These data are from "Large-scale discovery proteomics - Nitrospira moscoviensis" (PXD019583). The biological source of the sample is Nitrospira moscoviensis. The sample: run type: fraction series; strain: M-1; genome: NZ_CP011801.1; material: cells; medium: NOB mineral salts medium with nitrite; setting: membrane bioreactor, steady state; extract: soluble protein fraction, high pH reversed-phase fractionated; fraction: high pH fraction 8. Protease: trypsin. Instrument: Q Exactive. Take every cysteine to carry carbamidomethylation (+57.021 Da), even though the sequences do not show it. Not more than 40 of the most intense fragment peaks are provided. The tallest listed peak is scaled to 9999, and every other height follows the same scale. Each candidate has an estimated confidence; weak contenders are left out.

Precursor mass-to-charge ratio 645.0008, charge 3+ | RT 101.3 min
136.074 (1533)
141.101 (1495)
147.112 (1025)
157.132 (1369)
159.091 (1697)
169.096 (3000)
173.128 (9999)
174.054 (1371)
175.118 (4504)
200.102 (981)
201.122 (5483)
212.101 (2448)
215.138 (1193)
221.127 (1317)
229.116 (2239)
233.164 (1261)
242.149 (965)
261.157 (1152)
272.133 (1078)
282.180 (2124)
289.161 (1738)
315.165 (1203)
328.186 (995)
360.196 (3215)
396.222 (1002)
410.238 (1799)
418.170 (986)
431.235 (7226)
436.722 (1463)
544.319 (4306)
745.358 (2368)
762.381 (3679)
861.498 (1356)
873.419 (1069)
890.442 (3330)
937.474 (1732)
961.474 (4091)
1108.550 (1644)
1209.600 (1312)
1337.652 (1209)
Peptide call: SLNPALQTFAQW[Dioxidation]LAANR
Estimated confidence: 0.90
Mods: dioxidation on W12
Calculated monoisotopic mass: 1931.9854 Da
Error: -2.5 ppm
Share of listed intensity explained: 80%
Bond coverage: 13 of 16
Protein match: NmrA-like family domain-containing protein 1 (NMRAL, A0A0K2GHQ7)
Location: 294-310
Measured neutral mass: 1931.981 Da
Residues whose order the peaks leave open: S1-L2, P4-L6
Matched peaks:
141.101  internal PA-CO
159.091  Imm-W
169.096  internal PA
173.128  a(2)
175.118  y(1)
200.102  internal AQ
201.122  b(2)
212.101  internal NP
242.149  internal LQ
272.133  y(2)-NH3
282.180  internal PAL
289.161  y(2)
315.165  b(3)
360.196  y(3)
396.222  internal LNPA
410.238  internal PALQ
418.170  internal AQW[Dioxidation]
431.235  y(4)
544.319  y(5)
745.358  y(6)-NH3
762.381  y(6)
873.419  y(7)-NH3
890.442  y(7)
961.474  y(8)
1108.550  y(9)
1209.600  y(10)
1337.652  y(11)